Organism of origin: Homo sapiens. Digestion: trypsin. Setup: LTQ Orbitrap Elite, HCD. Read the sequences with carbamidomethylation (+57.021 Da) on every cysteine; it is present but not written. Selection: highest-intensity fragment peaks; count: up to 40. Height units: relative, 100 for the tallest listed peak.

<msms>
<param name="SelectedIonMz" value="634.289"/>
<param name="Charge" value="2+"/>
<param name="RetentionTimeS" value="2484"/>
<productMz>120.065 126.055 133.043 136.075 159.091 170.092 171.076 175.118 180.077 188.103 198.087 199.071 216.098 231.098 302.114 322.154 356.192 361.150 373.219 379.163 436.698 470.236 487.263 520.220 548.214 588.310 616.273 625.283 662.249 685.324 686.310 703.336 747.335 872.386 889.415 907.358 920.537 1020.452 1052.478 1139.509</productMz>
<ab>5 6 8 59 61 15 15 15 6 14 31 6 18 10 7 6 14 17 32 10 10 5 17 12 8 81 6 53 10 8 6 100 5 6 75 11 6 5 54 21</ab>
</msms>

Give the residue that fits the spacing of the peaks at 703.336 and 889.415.
Gap 186.079: tryptophan (W), residue mass 186.079.

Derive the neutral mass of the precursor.
1266.563 Da; that is (m/z − 1.00728) times 2.

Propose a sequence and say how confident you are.
QSYWDTNPTR
Reliability: 0.99
Other possibilities: none close

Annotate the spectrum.
136.075 (Y immonium) | 159.091 (W immonium) | 175.118 (y1) | 188.103 (a2) | 198.087 (b2-H2O) | 199.071 (b2-NH3) | 216.098 (b2) | 302.114 (int(WD)) | 356.192 (y3-NH3) | 361.150 (b3-H2O) | 373.219 (y3) | 379.163 (b3) | 436.698 (y7-NH3++) | 470.236 (y4-NH3) | 487.263 (y4) | 548.214 (b4-NH3) | 588.310 (y5) | 625.283 (parent-H2O++) | 685.324 (y6-H2O) | 686.310 (y6-NH3) | 703.336 (y6) | 872.386 (y7-NH3) | 889.415 (y7) | 1052.478 (y8) | 1139.509 (y9)

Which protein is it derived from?
Thrombospondin-1 (THBS1, P07996), residues 1045 to 1054.

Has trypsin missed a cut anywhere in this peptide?
Zero missed sites.

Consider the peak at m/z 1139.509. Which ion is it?
At m/z 1139.509 the ion is y9, which denotes the last 9 residues (SYWDTNPTR), charge 1+.

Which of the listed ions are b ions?
b2 and b3.